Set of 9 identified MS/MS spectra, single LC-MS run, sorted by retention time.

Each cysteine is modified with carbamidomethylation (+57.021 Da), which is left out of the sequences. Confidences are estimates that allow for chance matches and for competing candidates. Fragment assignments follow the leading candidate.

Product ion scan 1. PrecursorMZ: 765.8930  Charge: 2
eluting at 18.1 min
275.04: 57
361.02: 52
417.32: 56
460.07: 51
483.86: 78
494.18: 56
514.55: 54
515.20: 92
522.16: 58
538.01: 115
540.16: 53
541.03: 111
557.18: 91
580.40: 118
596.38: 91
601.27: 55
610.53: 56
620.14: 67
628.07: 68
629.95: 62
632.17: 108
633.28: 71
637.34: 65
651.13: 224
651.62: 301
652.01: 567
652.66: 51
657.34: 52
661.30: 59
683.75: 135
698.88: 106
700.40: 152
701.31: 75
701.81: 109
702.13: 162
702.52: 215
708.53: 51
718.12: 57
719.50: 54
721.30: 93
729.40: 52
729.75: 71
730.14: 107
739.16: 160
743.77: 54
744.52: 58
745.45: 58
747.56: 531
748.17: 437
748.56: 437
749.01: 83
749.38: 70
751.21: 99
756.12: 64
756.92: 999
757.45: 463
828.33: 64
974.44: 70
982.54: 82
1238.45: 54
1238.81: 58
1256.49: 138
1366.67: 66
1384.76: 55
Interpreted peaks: {"y2 +KK": 275.04, "y8": 974.44, "y10(2+) +LN": 601.27, "y12(2+) +AE": 701.81, "b5": 557.18, "b11": 1256.49, "y4-17": 515.20, "b5-17": 540.16, "b7-17": 739.16, "b9-17": 982.54, "b11-18": 1238.45, "b12-18": 1366.67, "parent-18(2+)": 756.92}
ID: EAELNAQKDQEKK [very strong]

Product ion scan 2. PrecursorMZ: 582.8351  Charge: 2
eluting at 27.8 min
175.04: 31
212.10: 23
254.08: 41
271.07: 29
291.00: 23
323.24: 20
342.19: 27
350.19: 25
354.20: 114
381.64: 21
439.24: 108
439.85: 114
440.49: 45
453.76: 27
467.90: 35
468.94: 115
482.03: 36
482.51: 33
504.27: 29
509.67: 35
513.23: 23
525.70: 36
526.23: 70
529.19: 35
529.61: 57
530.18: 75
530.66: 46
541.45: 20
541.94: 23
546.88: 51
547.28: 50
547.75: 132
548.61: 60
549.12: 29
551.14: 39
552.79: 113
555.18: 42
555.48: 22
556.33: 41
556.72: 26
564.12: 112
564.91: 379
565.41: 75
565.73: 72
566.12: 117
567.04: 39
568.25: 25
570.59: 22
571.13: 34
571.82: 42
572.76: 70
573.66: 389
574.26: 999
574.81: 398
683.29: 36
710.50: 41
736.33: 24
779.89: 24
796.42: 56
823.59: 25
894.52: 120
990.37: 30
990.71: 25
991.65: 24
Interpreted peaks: {"y1 +R": 175.04, "y6": 710.50, "y7 +L": 823.59, "y8 +A": 894.52, "b2 +NR": 271.07, "b3 +A": 342.19, "b6 +LEV": 683.29, "b7 +I": 796.42, "b9 +HG": 990.71, "b2-17": 254.08, "y8-18(2+) or y8-17(2+)": 439.24, "parent-18(2+)": 574.26, "parent-17(2+)": 574.81}
ID: NRALEVIHGR [very strong]

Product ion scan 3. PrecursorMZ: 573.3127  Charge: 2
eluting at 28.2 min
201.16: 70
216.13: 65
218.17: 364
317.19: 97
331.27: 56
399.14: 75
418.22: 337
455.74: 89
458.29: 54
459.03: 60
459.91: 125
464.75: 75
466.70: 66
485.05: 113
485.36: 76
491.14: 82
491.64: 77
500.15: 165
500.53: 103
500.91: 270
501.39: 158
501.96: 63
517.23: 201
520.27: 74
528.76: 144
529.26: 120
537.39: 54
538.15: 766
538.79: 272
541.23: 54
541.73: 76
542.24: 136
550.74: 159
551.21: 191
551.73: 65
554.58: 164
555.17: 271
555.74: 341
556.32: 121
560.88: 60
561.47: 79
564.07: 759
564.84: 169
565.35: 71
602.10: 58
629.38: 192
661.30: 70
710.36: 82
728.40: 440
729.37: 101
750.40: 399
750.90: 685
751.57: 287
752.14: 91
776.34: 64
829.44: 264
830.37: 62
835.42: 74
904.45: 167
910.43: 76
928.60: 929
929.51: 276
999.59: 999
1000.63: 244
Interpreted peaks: {"y2 +AQ": 218.17, "y3 +V": 317.19, "y4 +T": 418.22, "y5 +V": 517.23, "y7 +GS": 661.30, "y8 +D": 776.34, "y9 +Q": 904.45, "b4": 485.36, "b5 +G": 542.24, "b6 +S": 629.38, "b7 +V": 728.40, "b8 +T": 829.44, "b9 +V": 928.60, "b10 +A": 999.59, "b10(2+)": 500.53, "y2-17": 201.16, "b7-18": 710.36, "b9-18": 910.43, "parent-18(2+)": 564.07, "b7 13C": 729.37, "b8 13C": 830.37, "b9 13C": 929.51, "b10 13C": 1000.63}
ID: LKQDGSVTVAQ [very strong]

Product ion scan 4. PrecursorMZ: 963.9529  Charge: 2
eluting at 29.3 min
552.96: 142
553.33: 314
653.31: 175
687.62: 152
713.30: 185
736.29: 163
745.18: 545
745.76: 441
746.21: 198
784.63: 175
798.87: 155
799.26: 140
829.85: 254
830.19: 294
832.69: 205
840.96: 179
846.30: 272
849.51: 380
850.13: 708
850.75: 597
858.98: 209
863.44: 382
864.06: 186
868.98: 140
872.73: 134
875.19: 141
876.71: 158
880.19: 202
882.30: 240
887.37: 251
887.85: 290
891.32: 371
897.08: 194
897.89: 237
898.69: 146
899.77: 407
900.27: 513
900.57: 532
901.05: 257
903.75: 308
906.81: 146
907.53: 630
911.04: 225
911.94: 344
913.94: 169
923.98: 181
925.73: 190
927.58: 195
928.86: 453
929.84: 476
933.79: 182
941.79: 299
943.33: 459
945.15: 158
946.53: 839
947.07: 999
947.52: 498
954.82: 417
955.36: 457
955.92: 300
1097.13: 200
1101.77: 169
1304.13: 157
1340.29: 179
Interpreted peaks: {"y5": 553.33, "parent-18(2+)": 955.36}
ID: SDRDAKFERPGDDFSGK [strong]

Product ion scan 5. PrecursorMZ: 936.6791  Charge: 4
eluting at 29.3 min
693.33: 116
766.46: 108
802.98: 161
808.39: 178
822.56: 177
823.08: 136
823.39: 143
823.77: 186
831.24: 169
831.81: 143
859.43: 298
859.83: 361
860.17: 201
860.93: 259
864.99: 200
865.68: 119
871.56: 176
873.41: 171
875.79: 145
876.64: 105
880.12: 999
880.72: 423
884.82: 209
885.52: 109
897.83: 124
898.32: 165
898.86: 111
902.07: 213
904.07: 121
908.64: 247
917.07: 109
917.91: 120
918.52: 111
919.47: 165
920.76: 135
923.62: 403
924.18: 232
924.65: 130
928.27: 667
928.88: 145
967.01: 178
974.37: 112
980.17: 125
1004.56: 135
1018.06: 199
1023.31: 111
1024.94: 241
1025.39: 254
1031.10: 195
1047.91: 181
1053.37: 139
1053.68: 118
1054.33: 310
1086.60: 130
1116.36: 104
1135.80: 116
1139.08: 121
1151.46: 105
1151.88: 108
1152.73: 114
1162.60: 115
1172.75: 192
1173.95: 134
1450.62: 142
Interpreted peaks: {"y6": 693.33, "y7 +D": 808.39, "y8 +D": 923.62, "y10 +EV": 1151.46, "y17(2+)": 917.07, "y19(2+) +EV": 1031.10, "b10": 1054.33, "b14-18": 1450.62, "y24(3+) or y16(2+)": 859.83, "b19-18(2+) or y9-18": 1004.56}
ID: EVNGSVSHDEIGDESKEVNGGSTHKEVDDTQSTTR [strong]

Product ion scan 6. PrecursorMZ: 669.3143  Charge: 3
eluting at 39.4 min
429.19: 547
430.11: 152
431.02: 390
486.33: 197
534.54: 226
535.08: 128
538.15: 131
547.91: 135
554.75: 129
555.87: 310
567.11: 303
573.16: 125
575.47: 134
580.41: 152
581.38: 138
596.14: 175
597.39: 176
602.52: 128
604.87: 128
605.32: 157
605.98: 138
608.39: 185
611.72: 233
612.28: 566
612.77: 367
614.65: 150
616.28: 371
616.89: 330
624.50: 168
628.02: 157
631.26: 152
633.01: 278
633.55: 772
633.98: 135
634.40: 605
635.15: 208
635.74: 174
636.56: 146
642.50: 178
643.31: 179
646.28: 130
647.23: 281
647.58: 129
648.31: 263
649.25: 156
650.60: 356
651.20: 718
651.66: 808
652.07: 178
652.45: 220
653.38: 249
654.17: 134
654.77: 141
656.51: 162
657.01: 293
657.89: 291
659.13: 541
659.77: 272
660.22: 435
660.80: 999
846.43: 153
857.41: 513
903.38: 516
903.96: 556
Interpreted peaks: {"y5": 597.39, "y7 +PY": 857.41, "y15(2+)": 903.38, "b10(2+)": 575.47, "y8(2+) or y12(3+)": 486.33}
ID: TVDAYEREANPYYSTAR [strong]

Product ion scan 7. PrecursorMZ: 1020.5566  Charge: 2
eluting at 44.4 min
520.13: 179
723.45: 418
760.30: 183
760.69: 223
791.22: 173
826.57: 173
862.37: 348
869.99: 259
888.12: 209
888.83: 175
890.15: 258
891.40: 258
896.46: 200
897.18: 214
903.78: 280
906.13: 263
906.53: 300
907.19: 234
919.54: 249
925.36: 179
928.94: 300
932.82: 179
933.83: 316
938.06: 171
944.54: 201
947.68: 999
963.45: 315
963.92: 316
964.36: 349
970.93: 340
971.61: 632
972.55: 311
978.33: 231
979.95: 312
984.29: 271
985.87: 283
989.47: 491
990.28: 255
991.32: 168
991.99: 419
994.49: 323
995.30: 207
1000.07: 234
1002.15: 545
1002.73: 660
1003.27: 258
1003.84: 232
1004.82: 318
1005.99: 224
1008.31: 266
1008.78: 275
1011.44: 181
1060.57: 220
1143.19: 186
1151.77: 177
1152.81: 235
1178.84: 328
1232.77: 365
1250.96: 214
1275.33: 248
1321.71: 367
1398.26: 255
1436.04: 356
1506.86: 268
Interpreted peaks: {"y6": 723.45, "y9 +GLD": 1008.78, "y12 +AEI": 1321.71, "y13 +N": 1436.04, "y14 +A": 1506.86, "y17(2+) +KEY": 964.36, "b8": 919.54, "b16(2+)": 897.18, "b17(2+) +T": 947.68, "a8": 891.40, "parent-18(2+)": 1011.44}
ID: LKEYANAEIGLDKYAITK [very strong]

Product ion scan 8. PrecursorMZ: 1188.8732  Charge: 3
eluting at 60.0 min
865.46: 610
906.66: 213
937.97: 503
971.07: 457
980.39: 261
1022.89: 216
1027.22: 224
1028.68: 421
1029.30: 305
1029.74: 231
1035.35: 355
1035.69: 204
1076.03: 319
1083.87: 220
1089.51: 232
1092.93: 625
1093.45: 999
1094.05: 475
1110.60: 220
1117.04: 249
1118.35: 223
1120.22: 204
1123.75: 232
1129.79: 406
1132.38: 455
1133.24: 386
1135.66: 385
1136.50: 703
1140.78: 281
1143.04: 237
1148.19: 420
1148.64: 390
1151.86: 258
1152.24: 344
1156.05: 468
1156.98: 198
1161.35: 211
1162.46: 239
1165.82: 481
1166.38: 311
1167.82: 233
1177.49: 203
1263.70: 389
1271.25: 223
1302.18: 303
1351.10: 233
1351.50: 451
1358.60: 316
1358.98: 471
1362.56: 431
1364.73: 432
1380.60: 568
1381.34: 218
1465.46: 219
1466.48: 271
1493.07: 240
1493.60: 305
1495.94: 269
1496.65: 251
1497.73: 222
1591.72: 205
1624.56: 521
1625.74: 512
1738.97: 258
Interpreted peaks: {"y8": 865.46, "y12": 1263.70, "y13 +T": 1364.73, "y14 +M": 1495.94, "y17(2+) +HLE": 937.97, "y21(2+)": 1093.45, "y28(2+)": 1493.60, "b9": 1089.51, "b12 +GSF": 1380.60, "b15 +PGG": 1591.72, "b18(2+) +VHL": 971.07, "b21(2+) +EMT": 1151.86, "b25(2+)": 1351.10, "b19(2+) or y20-18(2+)": 1035.69}
ID: AFFDVHDQEGSFPGGVHLEMTGQNVTECVGGSR [strong]

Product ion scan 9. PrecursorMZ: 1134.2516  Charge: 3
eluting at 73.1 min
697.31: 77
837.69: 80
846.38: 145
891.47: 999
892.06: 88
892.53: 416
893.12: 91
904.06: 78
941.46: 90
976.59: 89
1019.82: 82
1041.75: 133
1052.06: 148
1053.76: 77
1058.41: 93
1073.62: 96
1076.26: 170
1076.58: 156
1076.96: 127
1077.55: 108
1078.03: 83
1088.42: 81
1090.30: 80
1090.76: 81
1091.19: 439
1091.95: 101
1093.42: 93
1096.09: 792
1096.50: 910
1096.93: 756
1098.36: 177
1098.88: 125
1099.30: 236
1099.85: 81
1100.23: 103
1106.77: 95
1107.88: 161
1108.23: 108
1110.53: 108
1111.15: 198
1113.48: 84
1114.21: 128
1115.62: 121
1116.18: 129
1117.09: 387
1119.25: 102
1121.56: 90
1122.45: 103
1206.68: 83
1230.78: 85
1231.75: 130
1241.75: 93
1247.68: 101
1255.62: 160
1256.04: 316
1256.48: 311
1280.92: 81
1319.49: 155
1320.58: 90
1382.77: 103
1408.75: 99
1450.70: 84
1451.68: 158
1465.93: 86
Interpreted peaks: {"y7": 697.31, "y9 +PP": 891.47, "y12 +GGA": 1076.58, "y14 +NE": 1319.49, "y15 +M": 1450.70, "y18(2+) +DKL": 904.06, "y24(2+)": 1230.78, "b9": 941.46, "b13": 1382.77, "b19(2+)": 1041.75, "b20(2+) +N": 1098.88, "b24(2+)": 1256.04, "y17(2+) or b16-18(2+)": 846.38, "y14 13C": 1320.58}
ID: KLTENGQAVDLNVVLDKLMNEGGAPPGGFFGGR [strong]

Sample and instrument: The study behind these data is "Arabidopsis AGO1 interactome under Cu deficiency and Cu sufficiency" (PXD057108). In terms of species, the sample is from Arabidopsis thaliana. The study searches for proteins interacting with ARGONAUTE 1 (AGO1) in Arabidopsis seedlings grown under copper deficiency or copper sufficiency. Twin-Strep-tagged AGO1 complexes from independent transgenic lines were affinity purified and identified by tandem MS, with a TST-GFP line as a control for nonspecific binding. Recorded for this sample: strain: Col-0; material: seedlings; time: 12 days growth; extract: Strep-Tactin affinity purification of TST-AGO1 complexes. Digest: trypsin. Fragment spectra were generated by CID and measured on Orbitrap Fusion. Fragment masses are of low resolution, good to about 0.5 m/z.